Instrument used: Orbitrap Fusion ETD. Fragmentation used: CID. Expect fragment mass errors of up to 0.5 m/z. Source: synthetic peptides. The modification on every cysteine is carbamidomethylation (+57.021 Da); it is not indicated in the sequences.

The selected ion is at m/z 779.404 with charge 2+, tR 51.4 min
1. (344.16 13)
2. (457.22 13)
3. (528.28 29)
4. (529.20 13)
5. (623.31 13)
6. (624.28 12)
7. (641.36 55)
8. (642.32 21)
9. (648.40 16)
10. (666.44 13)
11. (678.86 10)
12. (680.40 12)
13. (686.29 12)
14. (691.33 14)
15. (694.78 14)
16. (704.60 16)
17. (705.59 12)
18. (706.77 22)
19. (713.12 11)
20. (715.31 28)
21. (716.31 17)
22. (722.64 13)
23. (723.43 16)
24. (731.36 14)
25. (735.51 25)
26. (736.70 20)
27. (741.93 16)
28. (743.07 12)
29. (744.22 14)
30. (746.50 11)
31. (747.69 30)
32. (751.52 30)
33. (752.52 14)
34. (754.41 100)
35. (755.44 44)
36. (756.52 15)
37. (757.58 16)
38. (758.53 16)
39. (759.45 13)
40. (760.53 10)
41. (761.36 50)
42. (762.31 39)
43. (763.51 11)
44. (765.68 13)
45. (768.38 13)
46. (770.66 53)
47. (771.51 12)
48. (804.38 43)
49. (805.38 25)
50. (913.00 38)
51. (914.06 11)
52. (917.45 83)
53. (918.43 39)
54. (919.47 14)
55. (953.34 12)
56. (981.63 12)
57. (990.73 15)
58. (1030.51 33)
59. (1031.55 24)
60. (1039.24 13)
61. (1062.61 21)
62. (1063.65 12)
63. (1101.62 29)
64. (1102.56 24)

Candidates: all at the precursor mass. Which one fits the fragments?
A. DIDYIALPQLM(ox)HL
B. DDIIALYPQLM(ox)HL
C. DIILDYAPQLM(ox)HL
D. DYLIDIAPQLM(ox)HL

Option B, DDIIALYPQLM(ox)HL. Matched b and y fragment ions: 5 for A, 10 for B, 3 for C and 3 for D.

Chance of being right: 0.99
Ion assignments:
344.16 → b3
457.22 → b4
528.28 → b5
623.31 → b6-H2O
641.36 → b6
642.32 → b6 iso1
754.41 → y6
755.44 → y6 iso1
770.66 → precursor-H2O++
804.38 → b7
805.38 → b7 iso1
917.45 → y7
918.43 → y7 iso1
1030.51 → y8
1031.55 → y8 iso1
1101.62 → y9
1102.56 → y9 iso1